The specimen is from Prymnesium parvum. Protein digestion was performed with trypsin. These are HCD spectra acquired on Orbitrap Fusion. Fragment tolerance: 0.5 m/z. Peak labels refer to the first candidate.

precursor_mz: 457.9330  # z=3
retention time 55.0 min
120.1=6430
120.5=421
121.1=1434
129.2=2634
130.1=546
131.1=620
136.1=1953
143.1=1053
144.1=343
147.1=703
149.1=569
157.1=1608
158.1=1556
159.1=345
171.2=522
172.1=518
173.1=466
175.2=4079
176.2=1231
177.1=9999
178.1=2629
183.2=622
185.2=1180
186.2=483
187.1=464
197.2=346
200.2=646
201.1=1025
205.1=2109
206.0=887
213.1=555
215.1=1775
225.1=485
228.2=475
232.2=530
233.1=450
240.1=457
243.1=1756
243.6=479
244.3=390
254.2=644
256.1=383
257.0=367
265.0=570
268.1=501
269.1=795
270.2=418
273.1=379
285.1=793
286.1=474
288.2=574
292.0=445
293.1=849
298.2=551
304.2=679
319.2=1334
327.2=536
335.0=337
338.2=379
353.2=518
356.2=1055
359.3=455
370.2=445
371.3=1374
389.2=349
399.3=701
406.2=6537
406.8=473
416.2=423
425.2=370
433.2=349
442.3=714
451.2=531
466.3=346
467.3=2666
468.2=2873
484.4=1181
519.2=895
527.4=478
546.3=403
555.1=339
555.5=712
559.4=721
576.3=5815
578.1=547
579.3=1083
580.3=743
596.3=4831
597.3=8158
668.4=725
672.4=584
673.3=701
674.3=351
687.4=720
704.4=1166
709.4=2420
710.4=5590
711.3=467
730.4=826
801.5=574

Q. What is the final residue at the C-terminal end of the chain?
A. R, that is, arginine.

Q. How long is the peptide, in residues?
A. Its length is 13 residues.

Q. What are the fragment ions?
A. 175.2 [y1 +R] | 232.2 [y2 +G] | 319.2 [y3 +S] | 406.2 [y4 +S] | 519.2 [y5 +I] | 576.3 [y6 +G] | 704.4 [y7 +Q] | 371.3 [b3 +LKE] | 243.1 [b4^2 +L] | 597.3 [b5 +L] | 668.4 [b6 +A] | 157.1 [y1-H2O] | 215.1 [y2-NH3] | 466.3 [b4-H2O] | 467.3 [b4-NH3]

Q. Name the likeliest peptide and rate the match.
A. LKELLAQGISSGR
Reliability: 99%